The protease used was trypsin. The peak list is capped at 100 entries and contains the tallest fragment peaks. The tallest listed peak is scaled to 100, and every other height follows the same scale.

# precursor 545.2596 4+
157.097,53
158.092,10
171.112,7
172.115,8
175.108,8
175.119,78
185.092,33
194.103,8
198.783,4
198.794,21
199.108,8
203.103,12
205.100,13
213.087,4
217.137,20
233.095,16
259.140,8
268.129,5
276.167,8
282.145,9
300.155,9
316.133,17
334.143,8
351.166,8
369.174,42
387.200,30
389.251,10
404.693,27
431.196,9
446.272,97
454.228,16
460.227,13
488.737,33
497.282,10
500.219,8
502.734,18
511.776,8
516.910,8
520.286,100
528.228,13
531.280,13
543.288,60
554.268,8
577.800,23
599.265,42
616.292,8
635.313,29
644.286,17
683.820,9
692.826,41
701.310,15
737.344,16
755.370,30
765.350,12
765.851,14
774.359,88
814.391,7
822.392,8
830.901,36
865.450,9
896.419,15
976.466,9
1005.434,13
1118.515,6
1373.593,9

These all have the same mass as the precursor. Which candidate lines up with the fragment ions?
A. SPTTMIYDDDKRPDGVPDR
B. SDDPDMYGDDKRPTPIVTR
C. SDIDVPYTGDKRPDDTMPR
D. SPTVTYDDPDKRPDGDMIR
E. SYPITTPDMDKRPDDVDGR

It's A: SPTTMIYDDDKRPDGVPDR. Totals of matched b and y ions: 14 for A, 2 for B, 1 for C, 3 for D and 1 for E.

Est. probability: 99%
Fragment matches: 157.097 (a2), 158.092 (y1-NH3), 171.112 (int PT-CO), 175.108 (int TT-CO), 175.119 (y1), 185.092 (b2), 194.103 (y3++), 199.108 (int PT), 203.103 (int TT), 205.100 (int TM-CO), 213.087 (int PD), 233.095 (int TM), 268.129 (b3-H2O), 282.145 (int PTT-H2O), 300.155 (int PTT), 316.133 (int TTM-H2O), 334.143 (int TTM), 369.174 (b4-H2O), 387.200 (y3), 431.196 (int PTTM), 497.282 (int DKRP), 500.219 (b5-H2O), 511.776 (y9-NH3++), 520.286 (y9++), 543.288 (y5), 554.268 (y14+++), 577.800 (y10++), 635.313 (y11++), 683.820 (y12-H2O++), 692.826 (y12++), 755.370 (y7), 765.350 (y13-H2O++), 765.851 (y13-NH3++), 774.359 (y13++), 822.392 (y14-NH3++), 830.901 (y14++), 896.419 (b16++)